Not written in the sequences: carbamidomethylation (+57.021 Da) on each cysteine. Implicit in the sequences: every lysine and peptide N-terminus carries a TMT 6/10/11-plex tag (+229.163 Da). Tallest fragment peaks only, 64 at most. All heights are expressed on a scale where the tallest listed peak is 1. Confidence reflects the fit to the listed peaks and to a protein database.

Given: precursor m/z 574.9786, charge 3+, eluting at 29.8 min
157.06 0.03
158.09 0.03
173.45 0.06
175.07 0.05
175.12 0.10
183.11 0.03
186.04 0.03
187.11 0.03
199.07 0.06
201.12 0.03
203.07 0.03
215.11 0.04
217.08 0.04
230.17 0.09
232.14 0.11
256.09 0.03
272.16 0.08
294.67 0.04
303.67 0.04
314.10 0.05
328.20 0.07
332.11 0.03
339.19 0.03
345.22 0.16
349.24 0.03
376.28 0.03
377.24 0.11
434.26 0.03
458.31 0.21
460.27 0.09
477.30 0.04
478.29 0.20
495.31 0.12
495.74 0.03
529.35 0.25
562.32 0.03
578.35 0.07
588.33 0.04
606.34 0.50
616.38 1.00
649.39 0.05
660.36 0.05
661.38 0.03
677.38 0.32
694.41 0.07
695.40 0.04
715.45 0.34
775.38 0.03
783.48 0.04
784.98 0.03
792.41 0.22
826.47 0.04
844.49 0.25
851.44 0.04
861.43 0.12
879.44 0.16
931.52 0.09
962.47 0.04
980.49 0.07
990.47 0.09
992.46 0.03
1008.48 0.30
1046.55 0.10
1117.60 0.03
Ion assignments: [(175.12, "y1"), (232.14, "y2"), (345.22, "y3"), (458.31, "y4"), (529.35, "y5"), (616.38, "y6"), (715.45, "y7"), (844.49, "y8"), (931.52, "y9"), (1046.55, "y10"), (377.24, "b1"), (478.29, "b2"), (606.34, "b3"), (677.38, "b4"), (792.41, "b5"), (879.44, "b6"), (1008.48, "b7"), (158.09, "y1-17"), (215.11, "y2-17"), (328.20, "y3-17"), (826.47, "y8-18"), (460.27, "b2-18"), (588.33, "b3-18"), (660.36, "b4-17"), (775.38, "b5-17"), (861.43, "b6-18"), (990.47, "b7-18"), (349.24, "a1"), (578.35, "a3"), (649.39, "a4"), (851.44, "a6"), (980.49, "a7"), (175.07, "int(N[+0.9840]S-28)"), (187.11, "int(VS)"), (199.07, "int(SE-18)"), (203.07, "int(N[+0.9840]S)"), (217.08, "int(SE)"), (272.16, "int(SAL)"), (314.10, "int(N[+0.9840]SE-18)"), (332.11, "int(N[+0.9840]SE)"), (230.17, "tag ion")]
Rank 1: FTQAN[+0.9840]SEVSALLGR
Probability: 99%
Other possibilities: none close
Explained intensity: 86%
Backbone bonds with an ion: 13 of 13
Precursor neutral mass: 1721.914 Da
Order not fixed by the main ion series: none

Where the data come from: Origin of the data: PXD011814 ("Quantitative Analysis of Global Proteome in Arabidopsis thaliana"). Sample origin: Arabidopsis thaliana. Sample conditions: material: seedling. For digestion, trypsin was used. Spectra were acquired by HCD fragmentation; the instrument was Q Exactive.